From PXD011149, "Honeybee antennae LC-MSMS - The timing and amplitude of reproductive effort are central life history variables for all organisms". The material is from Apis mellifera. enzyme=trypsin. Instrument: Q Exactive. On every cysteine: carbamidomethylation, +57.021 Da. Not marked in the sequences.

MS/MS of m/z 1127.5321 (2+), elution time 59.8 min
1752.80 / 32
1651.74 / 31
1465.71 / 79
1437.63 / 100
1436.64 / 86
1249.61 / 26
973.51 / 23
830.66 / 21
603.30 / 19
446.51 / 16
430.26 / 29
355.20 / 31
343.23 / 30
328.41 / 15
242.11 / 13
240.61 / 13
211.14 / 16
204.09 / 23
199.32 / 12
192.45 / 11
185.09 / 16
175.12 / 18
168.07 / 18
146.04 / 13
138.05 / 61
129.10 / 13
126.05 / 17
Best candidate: ISATETGESEFESEVEVSPVK (probable)
Formula: C96H152N22O40 | Monoisotopic mass: 2253.0536 Da | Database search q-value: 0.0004 | Taxon: Apis mellifera | Observed mass: 2253.050 Da | Residues whose order the peaks leave open: I1-E5, G7-E8, S9-E10, F11-E12, S13-V17, P19-K21
Ions assigned: 343.23 y3; 430.26 y4; 973.51 y9; 1249.61 y11; 1465.71 y13; 1651.74 y15; 1752.80 y16; 603.30 b6; 129.10 y1-H2O; 355.20 b4-H2O